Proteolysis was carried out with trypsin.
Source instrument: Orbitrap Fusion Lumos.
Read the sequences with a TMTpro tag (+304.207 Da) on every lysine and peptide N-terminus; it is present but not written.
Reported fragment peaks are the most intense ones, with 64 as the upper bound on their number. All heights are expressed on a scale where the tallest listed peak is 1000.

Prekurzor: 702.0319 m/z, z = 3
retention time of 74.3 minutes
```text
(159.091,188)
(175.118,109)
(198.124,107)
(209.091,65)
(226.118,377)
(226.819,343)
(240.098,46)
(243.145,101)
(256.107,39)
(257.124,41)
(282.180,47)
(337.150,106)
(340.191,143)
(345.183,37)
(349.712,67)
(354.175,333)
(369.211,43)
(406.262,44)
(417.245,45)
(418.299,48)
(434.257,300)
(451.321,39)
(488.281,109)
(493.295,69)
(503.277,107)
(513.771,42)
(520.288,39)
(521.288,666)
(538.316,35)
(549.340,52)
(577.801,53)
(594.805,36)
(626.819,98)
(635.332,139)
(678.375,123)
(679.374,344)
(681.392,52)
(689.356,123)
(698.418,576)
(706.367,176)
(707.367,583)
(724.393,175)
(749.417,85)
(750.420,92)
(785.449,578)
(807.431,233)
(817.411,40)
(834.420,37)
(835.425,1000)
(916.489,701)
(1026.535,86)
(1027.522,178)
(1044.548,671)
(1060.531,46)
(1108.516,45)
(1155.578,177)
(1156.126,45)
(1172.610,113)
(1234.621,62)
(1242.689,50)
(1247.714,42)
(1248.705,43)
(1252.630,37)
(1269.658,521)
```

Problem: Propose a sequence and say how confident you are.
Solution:
1) ESWQPQQMSPLALER 0.99

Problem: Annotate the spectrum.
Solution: {"Imm-W": 159.091, "y1": 175.118, "int. QP-CO": 198.124, "int. QP": 226.118, "int. QQ": 257.124, "int. PLA": 282.180, "y6²⁺": 349.712, "int. QPQ": 354.175, "int. SPLA": 369.211, "a1": 406.262, "y3": 417.245, "b1": 434.257, "y4": 488.281, "a2": 493.295, "b2-H2O": 503.277, "y9-H2O²⁺": 513.771, "b2": 521.288, "y10-H2O²⁺": 577.801, "y11-NH3²⁺": 626.819, "y11²⁺": 635.332, "a3": 679.374, "y6-NH3": 681.392, "b3-H2O": 689.356, "y6": 698.418, "b3": 707.367, "y7": 785.449, "a4": 807.431, "b4-H2O": 817.411, "b4": 835.425, "y8": 916.489, "y9-H2O": 1026.535, "y9-NH3": 1027.522, "y9": 1044.548, "b6": 1060.531, "y10-NH3": 1155.578, "y10": 1172.610, "y11-NH3": 1252.630, "y11": 1269.658}

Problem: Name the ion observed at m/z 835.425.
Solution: m/z: 835.425 | Ion: b4 | Description: the first 4 residues (ESWQ), charge 1+

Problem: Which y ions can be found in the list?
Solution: y1, y3, y4, y6, y7, y8, y9, y10 and y11.

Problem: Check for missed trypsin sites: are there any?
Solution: Count: 0.

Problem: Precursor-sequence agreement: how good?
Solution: Computed m/z 702.0321, giving -0.2 ppm error.